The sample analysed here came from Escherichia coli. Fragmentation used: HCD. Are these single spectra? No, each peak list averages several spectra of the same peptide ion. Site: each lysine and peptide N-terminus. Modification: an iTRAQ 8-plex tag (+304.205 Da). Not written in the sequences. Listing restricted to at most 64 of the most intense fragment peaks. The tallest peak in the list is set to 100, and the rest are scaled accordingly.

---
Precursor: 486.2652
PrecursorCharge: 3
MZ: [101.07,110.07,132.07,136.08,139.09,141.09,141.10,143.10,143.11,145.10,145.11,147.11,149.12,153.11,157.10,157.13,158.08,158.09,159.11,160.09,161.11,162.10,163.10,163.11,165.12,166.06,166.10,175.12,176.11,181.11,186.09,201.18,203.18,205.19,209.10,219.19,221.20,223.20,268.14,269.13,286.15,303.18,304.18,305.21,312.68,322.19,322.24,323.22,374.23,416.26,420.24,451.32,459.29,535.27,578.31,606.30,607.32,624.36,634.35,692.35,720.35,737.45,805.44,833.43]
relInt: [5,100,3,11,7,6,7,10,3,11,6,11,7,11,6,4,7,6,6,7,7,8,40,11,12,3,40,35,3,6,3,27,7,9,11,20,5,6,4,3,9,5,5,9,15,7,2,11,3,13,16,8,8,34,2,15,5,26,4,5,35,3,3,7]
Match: DDANIHAIQR (high)
Modifications: only the fixed ones | Formula: C54[13C]7H101N20[15N]O20 | Calculated mass: 1455.7737 Da | Matched intensity: 50% | Protein: Phosphoheptose isomerase (gmhA, P63224) | Organism: Escherichia coli
Ions assigned: imm(Q) 101.07, imm(H) 110.07, y1-NH3 158.09, y1 175.12, internal HA-CO 181.11, internal AN 186.09, internal HA 209.10, y2-NH3 286.15, y2 303.18, whole tag 305.21, y5²⁺ 312.68, internal IHA 322.19, y3 416.26, b1 420.24, b2 535.27, a3 578.31, b3 606.30, y5 624.36, a4 692.35, b4 720.35, y6 737.45, a5 805.44, b5 833.43